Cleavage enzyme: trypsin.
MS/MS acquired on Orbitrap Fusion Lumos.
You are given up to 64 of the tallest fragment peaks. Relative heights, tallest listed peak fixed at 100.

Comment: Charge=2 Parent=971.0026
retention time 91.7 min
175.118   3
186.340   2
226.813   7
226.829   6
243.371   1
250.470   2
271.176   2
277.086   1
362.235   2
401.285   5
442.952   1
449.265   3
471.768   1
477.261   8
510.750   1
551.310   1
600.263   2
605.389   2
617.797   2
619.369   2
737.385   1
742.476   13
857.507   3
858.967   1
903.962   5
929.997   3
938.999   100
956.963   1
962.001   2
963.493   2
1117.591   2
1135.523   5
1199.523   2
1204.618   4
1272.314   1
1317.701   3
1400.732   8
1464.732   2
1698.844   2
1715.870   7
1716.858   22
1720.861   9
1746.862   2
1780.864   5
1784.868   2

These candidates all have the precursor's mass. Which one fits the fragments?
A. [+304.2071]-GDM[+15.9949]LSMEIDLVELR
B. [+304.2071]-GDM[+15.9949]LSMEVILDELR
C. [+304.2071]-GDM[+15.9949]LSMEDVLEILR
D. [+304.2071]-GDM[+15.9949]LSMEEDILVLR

Best fit: C
Ion types: b and y; matched: 9 for A, 9 for B, 12 for C and 9 for D.

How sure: 0.99
Identified fragments: 175.12 [y1], 271.18 [y2-NH3], 362.24 [b1], 401.29 [y3], 449.27 [a2], 477.26 [b2], 737.39 [b4], 742.48 [y6], 857.51 [y7], 939.00 [precursor-CH4SO++], 962.00 [precursor-H2O++], 1117.59 [y9], 1135.52 [b8-CH4SO], 1199.52 [b8], 1204.62 [y10], 1317.70 [y11], 1400.73 [y12-CH4SO], 1464.73 [y12]